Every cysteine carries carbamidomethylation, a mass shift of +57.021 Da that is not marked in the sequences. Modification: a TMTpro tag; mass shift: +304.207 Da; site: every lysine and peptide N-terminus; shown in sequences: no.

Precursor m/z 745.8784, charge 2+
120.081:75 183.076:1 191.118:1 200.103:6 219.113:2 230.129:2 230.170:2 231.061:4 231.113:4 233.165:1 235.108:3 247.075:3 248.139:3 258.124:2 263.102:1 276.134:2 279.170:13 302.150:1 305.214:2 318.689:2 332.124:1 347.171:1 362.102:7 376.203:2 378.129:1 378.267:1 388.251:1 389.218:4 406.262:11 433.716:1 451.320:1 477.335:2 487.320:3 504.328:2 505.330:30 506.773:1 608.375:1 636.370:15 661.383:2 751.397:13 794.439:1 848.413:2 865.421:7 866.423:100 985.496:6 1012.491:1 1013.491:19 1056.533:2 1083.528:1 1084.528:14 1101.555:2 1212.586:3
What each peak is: {"279.170": "y2", "406.262": "b1", "505.330": "b2", "636.370": "b3", "751.397": "b4", "866.423": "b5", "1013.491": "b6", "1084.528": "b7", "1212.586": "b8", "389.218": "y3-H2O", "487.320": "b2-H2O", "848.413": "b5-H2O", "378.267": "a1", "477.335": "a2", "608.375": "a3", "985.496": "a6", "1056.533": "a7", "191.118": "FA-CO internal", "200.103": "AQ internal", "219.113": "FA internal", "231.061": "DD internal", "235.108": "DF-CO internal", "247.075": "MD internal", "248.139": "QF-CO internal", "263.102": "DF internal", "276.134": "QF internal", "347.171": "FAQ internal", "362.102": "MDD internal", "378.129": "DDF internal", "120.081": "immonium F", "305.214": "cleaved tag"}
Possible sequences:
- TVMDDFAQFL (0.99)
Mods: only the fixed ones
Formula: C62[13C]7H104N12[15N]2O20S
Calculated monoisotopic mass: 1489.7448 Da
Mass error: -1.7 ppm
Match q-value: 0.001
Species: Mus musculus
Residues the ladder does not order: F9-L10

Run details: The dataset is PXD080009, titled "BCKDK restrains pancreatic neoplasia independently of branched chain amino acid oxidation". The sample was obtained from Mus musculus. Sample conditions: material: pancreas tissue; extract: phosphopeptide enrichment (Fe-NTA). The proteins had been digested by trypsin. Setup: Orbitrap Fusion Lumos, HCD.